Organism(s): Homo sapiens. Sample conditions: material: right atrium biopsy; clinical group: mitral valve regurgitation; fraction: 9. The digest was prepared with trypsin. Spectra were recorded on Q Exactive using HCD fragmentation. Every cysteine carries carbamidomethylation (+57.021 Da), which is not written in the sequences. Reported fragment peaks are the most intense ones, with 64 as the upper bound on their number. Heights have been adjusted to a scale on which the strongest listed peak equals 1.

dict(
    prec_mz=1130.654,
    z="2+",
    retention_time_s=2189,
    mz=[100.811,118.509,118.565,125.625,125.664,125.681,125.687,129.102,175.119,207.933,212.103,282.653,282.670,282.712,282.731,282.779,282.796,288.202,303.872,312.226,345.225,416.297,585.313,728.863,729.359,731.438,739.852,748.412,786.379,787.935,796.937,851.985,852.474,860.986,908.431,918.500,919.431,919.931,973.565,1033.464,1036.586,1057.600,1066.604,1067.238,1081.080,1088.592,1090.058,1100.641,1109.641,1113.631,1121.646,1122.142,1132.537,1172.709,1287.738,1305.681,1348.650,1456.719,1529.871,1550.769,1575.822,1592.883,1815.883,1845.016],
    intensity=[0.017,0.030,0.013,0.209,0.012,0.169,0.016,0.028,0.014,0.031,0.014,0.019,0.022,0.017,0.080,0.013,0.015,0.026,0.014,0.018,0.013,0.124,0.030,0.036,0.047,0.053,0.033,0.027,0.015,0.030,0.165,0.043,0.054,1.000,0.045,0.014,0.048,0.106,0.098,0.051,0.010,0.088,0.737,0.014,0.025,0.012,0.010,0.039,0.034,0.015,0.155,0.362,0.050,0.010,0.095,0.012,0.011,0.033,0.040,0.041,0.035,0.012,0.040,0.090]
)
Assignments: 416.297 y3+; 731.438 y6+; 973.565 y8+; 1088.592 y9+; 748.412 y13++; 1592.883 y14+; 796.937 y14++; 860.986 y15++; 918.500 y16++; 312.226 b3+; 1172.709 b11+; 1287.738 b12+; 1529.871 b14+; 1845.016 b17+; 1057.600 b19++; 129.102 y1-H2O+; 787.935 y14-H2O++; 851.985 y15-H2O++; 852.474 y15-NH3++; 1121.646 p-H2O++; 1122.142 p-NH3++
Leading candidate: VLVLDKPGPPRDLEVSEIRK
Chance of being right: 99%
PTMs: none | Chemical formula: C101H174N28O30 | Share of listed intensity explained: 53% | Bond coverage: 10 of 19 | Protein: Titin (TTN, Q8WZ42) | Protein positions: 18231-18250